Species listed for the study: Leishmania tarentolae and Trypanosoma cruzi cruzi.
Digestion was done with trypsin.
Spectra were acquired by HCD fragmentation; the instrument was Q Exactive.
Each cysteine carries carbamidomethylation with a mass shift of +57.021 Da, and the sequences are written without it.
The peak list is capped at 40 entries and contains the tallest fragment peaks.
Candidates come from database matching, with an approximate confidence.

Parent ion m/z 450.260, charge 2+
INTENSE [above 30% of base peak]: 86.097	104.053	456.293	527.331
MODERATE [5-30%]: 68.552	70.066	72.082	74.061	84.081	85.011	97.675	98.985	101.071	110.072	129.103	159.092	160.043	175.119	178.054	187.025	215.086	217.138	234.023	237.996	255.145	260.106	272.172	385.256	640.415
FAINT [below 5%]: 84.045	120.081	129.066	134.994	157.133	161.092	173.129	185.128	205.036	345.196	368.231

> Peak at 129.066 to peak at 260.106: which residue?
For a gap of 131.040, the match is methionine (M), with residue mass 131.040.

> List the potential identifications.
AGMLAALPR
How sure: 99%

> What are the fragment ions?
imm P: 70.066
imm L/I: 86.097
a2: 101.071
imm M: 104.053
b2: 129.066
int(LA-CO): 157.133
y1: 175.119
int(LA): 185.128
y2-NH3: 255.145
b3: 260.106
y2: 272.172
y3-NH3: 368.231
y3: 385.256
y4: 456.293
y5: 527.331
y6: 640.415

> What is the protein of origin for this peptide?
Uncharacterized protein (LtaPh_2009600, A0A640KKF8, Leishmania tarentolae), residues 461 to 469.

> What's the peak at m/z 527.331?
m/z 527.331 is y5: the last 5 residues (AALPR), charge 1+.